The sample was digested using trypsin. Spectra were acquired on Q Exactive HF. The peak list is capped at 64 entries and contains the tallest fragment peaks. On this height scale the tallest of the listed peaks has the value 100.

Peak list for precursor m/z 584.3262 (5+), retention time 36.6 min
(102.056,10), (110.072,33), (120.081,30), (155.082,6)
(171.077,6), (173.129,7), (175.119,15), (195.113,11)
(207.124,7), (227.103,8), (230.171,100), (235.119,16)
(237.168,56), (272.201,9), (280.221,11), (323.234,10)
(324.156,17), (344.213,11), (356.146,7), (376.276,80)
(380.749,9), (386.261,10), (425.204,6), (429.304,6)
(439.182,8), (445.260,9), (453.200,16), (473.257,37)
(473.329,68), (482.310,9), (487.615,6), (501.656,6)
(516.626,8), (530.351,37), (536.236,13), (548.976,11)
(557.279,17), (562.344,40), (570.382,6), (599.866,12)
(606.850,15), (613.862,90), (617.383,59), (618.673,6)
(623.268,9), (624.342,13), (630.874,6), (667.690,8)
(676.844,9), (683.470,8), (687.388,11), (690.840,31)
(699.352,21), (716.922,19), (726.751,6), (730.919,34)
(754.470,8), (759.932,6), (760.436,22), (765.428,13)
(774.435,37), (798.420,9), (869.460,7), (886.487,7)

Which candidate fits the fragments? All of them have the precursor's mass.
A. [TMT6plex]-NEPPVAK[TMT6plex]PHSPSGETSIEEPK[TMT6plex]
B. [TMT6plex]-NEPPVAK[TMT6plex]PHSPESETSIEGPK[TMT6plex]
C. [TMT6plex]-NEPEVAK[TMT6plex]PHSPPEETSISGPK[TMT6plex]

C, that is, [TMT6plex]-NEPEVAK[TMT6plex]PHSPPEETSISGPK[TMT6plex]. Compare the matched b and y ions: 5 for A, 6 for B and 17 for C.

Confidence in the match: very high
Peak labels: {"Imm-E": 102.056, "Imm-H": 110.072, "internal GP": 155.082, "internal PP": 195.113, "internal PH-CO": 207.124, "internal EP": 227.103, "tag ion": 230.171, "internal PH": 235.119, "y2^2+": 237.168, "internal PPE": 324.156, "b1": 344.213, "internal EPE": 356.146, "y1": 376.276, "internal AK[TMT6plex]": 429.304, "a2": 445.260, "internal PPEE": 453.200, "b2": 473.257, "y2": 473.329, "b9^3+": 487.615, "b10^3+": 516.626, "y3": 530.351, "b11^3+": 548.976, "b7^2+": 613.862, "y4": 617.383, "b13^3+": 624.342, "b4": 699.352, "b9^2+": 730.919, "internal PEVAK[TMT6plex]": 754.470, "b10-H2O^2+": 765.428, "b10^2+": 774.435, "b5": 798.420, "b6": 869.460}